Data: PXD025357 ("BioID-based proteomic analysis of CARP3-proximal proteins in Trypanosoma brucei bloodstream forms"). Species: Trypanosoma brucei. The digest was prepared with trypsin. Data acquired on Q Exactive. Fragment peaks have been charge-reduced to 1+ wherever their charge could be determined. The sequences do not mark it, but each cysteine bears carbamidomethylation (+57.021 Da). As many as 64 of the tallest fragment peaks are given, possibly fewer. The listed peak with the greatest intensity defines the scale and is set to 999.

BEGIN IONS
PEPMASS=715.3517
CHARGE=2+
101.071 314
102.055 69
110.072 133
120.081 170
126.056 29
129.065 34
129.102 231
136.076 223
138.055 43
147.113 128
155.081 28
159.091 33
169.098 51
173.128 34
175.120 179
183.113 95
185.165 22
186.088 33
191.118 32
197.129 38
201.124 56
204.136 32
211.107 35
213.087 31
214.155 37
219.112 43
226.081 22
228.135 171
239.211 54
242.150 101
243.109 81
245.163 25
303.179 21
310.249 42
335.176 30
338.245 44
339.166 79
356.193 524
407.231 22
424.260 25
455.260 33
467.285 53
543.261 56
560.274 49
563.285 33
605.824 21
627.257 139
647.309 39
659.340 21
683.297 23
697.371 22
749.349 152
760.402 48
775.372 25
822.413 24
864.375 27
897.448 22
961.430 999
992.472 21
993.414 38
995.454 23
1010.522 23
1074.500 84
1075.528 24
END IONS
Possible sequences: {"LNQLPDGELDMGK": "99%"}
Modified residues: none
Theoretical neutral mass: 1428.6919 Da
Intensity explained: 57%
From protein: Mitogen-activated protein kinase (Tb08.10J17.940, Q580X5)
Location: 269-281
Residues whose order the peaks leave open: L1-N2, G7-E8, L9-D10
Annotation: 147.113 (y1 +K), 204.136 (y2 +G), 335.176 (y3 +M), 563.285 (y5 +LD), 749.349 (y7 +GE), 864.375 (y8 +D), 961.430 (y9 +P), 228.135 (b2 +LN), 356.193 (b3 +Q), 129.102 (y1-H2O), 211.107 (b2-NH3), 339.166 (b3-NH3), 213.087 (PD internal), 214.155 (QL-CO internal), 242.150 (QL internal), 243.109 (NQ internal), 101.071 (Imm-Q), 102.055 (Imm-E)